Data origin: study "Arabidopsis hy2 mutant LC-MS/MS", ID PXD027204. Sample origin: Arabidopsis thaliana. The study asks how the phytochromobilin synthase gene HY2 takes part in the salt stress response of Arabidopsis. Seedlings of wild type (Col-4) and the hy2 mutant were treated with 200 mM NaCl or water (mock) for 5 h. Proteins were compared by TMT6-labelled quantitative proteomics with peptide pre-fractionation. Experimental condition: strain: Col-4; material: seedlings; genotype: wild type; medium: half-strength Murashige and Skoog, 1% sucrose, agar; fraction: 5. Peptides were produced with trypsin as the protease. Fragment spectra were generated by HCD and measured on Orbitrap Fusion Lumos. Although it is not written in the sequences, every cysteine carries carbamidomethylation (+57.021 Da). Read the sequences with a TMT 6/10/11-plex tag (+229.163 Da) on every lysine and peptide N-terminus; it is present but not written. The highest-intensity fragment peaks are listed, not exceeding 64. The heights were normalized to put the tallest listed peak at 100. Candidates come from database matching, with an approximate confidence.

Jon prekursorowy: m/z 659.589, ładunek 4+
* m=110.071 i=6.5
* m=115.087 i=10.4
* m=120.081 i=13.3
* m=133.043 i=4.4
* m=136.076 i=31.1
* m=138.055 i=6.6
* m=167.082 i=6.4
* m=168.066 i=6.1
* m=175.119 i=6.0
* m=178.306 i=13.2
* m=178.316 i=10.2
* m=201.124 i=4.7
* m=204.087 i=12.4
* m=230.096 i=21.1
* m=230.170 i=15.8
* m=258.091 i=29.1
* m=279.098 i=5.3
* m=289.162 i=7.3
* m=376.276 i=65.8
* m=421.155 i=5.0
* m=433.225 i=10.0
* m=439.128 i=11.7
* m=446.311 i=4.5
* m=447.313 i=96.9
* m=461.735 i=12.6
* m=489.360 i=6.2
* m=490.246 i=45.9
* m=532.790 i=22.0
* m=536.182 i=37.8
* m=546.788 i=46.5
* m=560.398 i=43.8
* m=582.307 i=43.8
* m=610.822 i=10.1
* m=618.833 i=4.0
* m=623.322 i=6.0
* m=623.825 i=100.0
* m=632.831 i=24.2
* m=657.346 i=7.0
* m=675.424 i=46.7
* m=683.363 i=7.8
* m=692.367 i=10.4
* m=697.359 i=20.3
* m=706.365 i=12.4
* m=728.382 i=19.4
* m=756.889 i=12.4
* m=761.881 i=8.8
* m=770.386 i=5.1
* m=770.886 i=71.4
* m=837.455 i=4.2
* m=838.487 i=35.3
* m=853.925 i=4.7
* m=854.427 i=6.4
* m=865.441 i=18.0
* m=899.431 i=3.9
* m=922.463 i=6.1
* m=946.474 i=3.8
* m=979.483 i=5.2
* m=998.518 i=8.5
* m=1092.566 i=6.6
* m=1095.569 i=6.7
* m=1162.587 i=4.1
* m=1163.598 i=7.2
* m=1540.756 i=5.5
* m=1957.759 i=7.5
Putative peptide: YTYAHGGLATFEPCYDLAK (high)
Modified residues: only the fixed ones
Theoretical neutral mass: 2634.3194 Da
Intensity explained: 83%
Cleavages seen: 16 of 18
Observed mass: 2634.327 Da
Marked peaks: 110.071 (immonium H), 120.081 (immonium F), 133.043 (immonium C(cam)), 136.076 (immonium Y), 230.096 (internal PC-CO), 230.170 (cleaved tag), 258.091 (internal PC), 279.098 (internal YD), 376.276 (y(1)), 421.155 (internal PCY), 433.225 (b(5)^2), 439.128 (internal CYD), 447.313 (y(2)), 461.735 (b(6)^2), 490.246 (b(7)^2), 536.182 (internal PCYD), 546.788 (b(8)^2), 560.398 (y(3)), 582.307 (b(9)^2), 623.825 (b(10)-H2O^2), 632.831 (b(10)^2), 657.346 (b(3)), 675.424 (y(4)), 697.359 (b(11)-H2O^2), 706.365 (b(11)^2), 728.382 (b(4)), 761.881 (b(12)-H2O^2), 770.886 (b(12)^2), 838.487 (y(5)), 865.441 (b(5)), 899.431 (b(14)^2), 922.463 (b(6)), 979.483 (b(7)), 998.518 (y(6)), 1092.566 (b(8)), 1095.569 (y(7)), 1163.598 (b(9)), 1540.756 (b(12))